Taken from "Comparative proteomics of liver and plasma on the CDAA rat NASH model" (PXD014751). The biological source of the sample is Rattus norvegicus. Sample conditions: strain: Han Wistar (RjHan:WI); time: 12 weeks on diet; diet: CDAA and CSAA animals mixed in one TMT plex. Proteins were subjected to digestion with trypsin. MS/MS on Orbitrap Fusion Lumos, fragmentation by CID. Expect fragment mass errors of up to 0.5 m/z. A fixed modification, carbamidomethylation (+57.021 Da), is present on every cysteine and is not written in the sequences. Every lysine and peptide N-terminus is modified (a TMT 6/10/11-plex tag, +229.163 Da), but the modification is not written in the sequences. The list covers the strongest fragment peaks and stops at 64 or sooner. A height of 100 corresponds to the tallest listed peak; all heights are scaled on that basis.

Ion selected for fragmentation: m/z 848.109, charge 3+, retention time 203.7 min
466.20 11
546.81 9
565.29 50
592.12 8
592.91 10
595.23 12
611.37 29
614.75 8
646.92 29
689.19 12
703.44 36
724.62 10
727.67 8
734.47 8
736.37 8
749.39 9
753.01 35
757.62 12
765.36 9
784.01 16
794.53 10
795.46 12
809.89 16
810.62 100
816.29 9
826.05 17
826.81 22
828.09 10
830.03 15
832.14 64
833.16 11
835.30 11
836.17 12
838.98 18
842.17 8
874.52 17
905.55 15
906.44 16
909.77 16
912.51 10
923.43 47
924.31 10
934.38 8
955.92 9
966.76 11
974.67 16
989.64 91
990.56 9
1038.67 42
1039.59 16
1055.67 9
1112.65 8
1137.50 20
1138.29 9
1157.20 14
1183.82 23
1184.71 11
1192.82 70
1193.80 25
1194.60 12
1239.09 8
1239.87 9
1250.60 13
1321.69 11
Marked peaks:
466.20	y4
546.81	b6++
565.29	b3
595.23	y5
611.37	b7++
646.92	b8++
703.44	b9++
753.01	b10++ or y18+++
795.46	y7
810.62	b11++
842.17	precursor-H2O+++
874.52	b12++
906.44	y8-NH3
923.43	y8
924.31	y8 isotope
974.67	b14++
989.64	y16++
1112.65	b16++
1137.50	y10
1250.60	y11
1321.69	y12
What it could be:
  GYDAVKEALVDQAEEFSGR, near certain
Elemental formula: C106[13C]8H178N26[15N]2O37
Theoretical neutral mass: 2541.3117 Da
Bonds covered: 10 of 18
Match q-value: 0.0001
Cleavage: one end was not made by the enzyme
Order taken from the database: G1-D3, A4-K6, V10-D11, A13-E14, S17-R19